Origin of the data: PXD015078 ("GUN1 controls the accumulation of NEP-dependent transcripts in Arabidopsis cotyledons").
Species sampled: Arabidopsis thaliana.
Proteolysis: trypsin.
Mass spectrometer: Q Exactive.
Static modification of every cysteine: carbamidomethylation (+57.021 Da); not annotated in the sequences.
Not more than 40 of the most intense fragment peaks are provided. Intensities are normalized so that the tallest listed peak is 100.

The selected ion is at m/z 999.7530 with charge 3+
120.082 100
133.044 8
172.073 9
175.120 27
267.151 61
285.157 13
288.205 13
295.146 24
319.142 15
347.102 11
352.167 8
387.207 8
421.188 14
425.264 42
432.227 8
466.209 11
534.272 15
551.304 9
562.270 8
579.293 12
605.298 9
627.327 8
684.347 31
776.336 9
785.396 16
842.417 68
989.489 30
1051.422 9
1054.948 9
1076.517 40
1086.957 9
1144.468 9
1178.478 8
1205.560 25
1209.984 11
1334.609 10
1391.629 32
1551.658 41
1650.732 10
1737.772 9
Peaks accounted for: imm. F at 120.08 | y8 at 842.42 | a2 at 267.15 | y3 at 425.26 | y14 at 1551.66 | y10 at 1076.52 | y13 at 1391.63 | y6 at 684.35 | y9 at 989.49 | y1 at 175.12 | y11 at 1205.56 | b2 at 295.15 | y7 at 785.40 | internal-FGN at 319.14 | y2 at 288.21 | internal-GNL at 285.16 | b5 at 579.29 | b4 at 466.21 | internal-CGE at 347.10 | y22^2+ at 1209.98 | y15 at 1650.73 | y12 at 1334.61 | y21^2+ at 1144.47 | internal-GN at 172.07 | y19^2+ at 1051.42 | y20^2+ at 1086.96 | y20-CH4SO^2+ at 1054.95 | y16 at 1737.77 | a5 at 551.30 | y14^2+ at 776.34 | b5-NH3 at 562.27 | imm. C(cam) at 133.04 | internal-FGNL at 432.23 | y5 at 627.33 | b3 at 352.17
ID: FFGNLMDAGM(ox)CSVCGEESFGTGSDHIR (99%)
Mods: oxidation on M10
Calculated mass: 2996.2197 Da
Mass error: +5.8 ppm
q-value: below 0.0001
Measured neutral mass: 2996.237 Da